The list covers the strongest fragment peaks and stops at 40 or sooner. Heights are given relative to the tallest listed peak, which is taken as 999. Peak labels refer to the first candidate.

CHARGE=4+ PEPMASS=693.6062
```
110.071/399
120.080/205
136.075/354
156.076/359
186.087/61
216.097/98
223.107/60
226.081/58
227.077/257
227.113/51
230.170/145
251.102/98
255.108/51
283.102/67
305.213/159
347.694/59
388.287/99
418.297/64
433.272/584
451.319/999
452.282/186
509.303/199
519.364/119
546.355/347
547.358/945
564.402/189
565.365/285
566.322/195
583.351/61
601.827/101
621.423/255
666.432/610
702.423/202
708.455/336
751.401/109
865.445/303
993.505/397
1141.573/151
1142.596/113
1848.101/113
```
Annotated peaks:
451.319	y1 +K[TMTpro]
564.402	y2 +I
621.423	y3 +G
708.455	y4 +S
452.282	b1 +[TMTpro]-F
509.303	b2 +G
566.322	b3 +G
751.401	b5 +QG
865.445	b6 +N
993.505	b7 +Q
120.080	F immonium
136.075	Y immonium
305.213	intact tag
Proposed sequence: [TMTpro]-FGGQGNQFSYIQSGC[Carbamidomethyl]QSGIK[TMTpro], 0.99
Chemical formula: C109[13C]14H189N29[15N]4O37S
Theoretical neutral mass: 2770.3994 Da
Mass error: -1.3 ppm
Share of listed intensity explained: 41%
Bonds covered: 10 of 19
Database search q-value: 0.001
Neutral mass: 2770.396 Da
Residues whose order the peaks leave open: Q4-G5, F8-Q16

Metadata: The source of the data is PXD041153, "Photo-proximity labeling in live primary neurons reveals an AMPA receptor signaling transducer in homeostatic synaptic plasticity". The material is from Rattus norvegicus. Photo-proximity labeling with antibody-conjugated flavin photocatalysts was used in live primary rat neurons to biotinylate and recover proteins near the GluA1 subunit of AMPA receptors. Enriched proteins were quantified by TMT multiplexed proteomics to find interactors, leading to a calcium sensor involved in homeostatic plasticity. Recorded for this sample: material: primary neurons. The protease used was trypsin. Acquired on Orbitrap Exploris 480. Fragment m/z values are singly charged equivalents where a charge could be assigned, and as recorded otherwise.